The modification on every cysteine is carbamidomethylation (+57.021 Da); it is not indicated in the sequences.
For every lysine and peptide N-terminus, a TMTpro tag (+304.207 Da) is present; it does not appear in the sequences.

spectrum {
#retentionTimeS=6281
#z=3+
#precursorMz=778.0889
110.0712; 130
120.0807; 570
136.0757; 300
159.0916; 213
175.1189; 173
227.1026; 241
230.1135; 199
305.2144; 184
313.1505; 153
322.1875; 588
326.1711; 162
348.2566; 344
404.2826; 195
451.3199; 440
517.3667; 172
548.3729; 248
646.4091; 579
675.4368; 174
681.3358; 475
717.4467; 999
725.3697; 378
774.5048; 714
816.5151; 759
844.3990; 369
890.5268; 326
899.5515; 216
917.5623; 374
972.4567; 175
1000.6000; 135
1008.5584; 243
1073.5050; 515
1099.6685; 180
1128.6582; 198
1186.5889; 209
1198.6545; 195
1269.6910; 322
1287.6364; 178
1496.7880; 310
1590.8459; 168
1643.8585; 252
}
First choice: VLEAVTQTLTQYPFDFR, probability 99%
Molecular formula: C102[13C]7H167N23[15N]2O31
Calculated mass: 2331.2435 Da
Error: +0.6 ppm
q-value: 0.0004
Observed mass: 2331.245 Da
Order not shown by the fragments: P13-D15
Peak identities:
  175.1189 y1
  322.1875 y2
  681.3358 y5
  844.3990 y6
  972.4567 y7
  1073.5050 y8
  1186.5889 y9
  1287.6364 y10
  404.2826 b1
  517.3667 b2
  646.4091 b3
  717.4467 b4
  816.5151 b5
  917.5623 b6
  899.5515 b6-H2O
  1128.6582 b8-H2O
  230.1135 internal TQ
  120.0807 imm(F)
  136.0757 imm(Y)
  305.2144 tag ion

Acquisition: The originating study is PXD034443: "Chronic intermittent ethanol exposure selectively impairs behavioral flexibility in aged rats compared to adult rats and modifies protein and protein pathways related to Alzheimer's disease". Sample source (organism): Rattus norvegicus. Sample details: material: hippocampus; time: aged (70 weeks old at start); tmt mix: ethanol gavage and water gavage rats; fraction: 24. The peptides result from digestion with trypsin. The mass spectrometer was Q Exactive HF.